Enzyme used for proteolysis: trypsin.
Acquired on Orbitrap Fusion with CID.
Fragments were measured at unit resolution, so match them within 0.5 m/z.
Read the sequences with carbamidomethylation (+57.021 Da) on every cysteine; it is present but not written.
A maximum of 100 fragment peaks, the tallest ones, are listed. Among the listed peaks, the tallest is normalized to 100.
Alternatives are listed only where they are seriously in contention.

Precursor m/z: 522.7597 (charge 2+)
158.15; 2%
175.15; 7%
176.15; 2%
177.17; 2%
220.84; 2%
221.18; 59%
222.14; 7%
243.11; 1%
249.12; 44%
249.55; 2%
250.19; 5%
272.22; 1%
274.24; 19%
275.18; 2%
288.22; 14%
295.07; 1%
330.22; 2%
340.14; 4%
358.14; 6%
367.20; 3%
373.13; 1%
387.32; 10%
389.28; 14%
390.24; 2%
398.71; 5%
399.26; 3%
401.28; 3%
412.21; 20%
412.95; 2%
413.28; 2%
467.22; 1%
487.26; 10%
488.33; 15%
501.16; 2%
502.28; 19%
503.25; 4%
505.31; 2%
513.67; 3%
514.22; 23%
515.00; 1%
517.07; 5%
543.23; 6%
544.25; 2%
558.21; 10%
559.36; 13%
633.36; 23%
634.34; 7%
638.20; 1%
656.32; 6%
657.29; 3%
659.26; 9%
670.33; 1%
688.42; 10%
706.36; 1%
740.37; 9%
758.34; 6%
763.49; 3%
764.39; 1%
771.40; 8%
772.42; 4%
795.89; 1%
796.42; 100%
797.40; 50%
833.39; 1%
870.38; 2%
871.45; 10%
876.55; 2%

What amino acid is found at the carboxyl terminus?
R, that is, arginine.

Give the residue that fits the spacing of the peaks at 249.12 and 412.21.
The two peaks differ by 163.09; this matches tyrosine (Y), residue mass 163.06.

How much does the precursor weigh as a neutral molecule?
A neutral mass of 1043.505 Da follows from (m/z − 1.00728) × 2.

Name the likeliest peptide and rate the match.
TFYMIDVR
Probability: 99%

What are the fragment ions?
158.15: y1-NH3, 175.15: y1, 221.18: a2, 249.12: b2, 274.24: y2, 389.28: y3, 390.24: y3 isotope, 398.71: y6 2+, 412.21: b3, 502.28: y4, 503.25: y4 isotope, 543.23: b4, 544.25: b4 isotope, 633.36: y5, 634.34: y5 isotope, 656.32: b5, 657.29: b5 isotope, 771.40: b6, 772.42: b6 isotope, 796.42: y6, 797.40: y6 isotope